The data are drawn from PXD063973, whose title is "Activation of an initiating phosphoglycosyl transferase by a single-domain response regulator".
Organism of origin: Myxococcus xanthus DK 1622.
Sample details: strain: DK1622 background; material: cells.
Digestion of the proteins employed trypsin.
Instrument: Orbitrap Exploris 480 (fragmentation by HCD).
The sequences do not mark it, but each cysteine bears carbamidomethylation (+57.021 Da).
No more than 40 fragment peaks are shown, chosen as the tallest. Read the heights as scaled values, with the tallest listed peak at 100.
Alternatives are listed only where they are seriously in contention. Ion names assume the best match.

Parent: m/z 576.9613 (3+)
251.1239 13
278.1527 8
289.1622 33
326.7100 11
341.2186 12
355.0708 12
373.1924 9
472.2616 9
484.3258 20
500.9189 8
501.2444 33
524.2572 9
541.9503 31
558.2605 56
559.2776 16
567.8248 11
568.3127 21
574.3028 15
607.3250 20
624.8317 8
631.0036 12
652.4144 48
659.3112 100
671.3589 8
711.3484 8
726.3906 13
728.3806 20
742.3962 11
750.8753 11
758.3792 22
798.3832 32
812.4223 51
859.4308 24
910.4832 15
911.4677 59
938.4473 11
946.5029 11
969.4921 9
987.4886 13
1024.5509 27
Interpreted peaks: 289.1622 is y2 +NR, 501.2444 is y4 +PD, 251.1239 is y4++, 558.2605 is y5 +G, 659.3112 is y6 +T, 758.3792 is y7 +V, 859.4308 is y8 +T, 987.4886 is y10 +GA, 341.2186 is b4, 472.2616 is b5 +M, 671.3589 is b8 +AAG, 742.3962 is b9 +A, 969.4921 is y10-H2O, 373.1924 is int(VMAA)
Candidate: AAVVMAAGAGATVTGPDNR 99%
Error: -0.2 ppm | Backbone bonds with an ion: 10 of 18 | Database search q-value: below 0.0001 | Protein's organism: Myxococcus xanthus
Likely co-fragmented peptide: KLLSGQFTMK, 2+, precursor 576.83. Ions: 278.1527 is y2, 711.3484 is y6, 798.3832 is y7, 911.4677 is y8, 1024.5509 is y9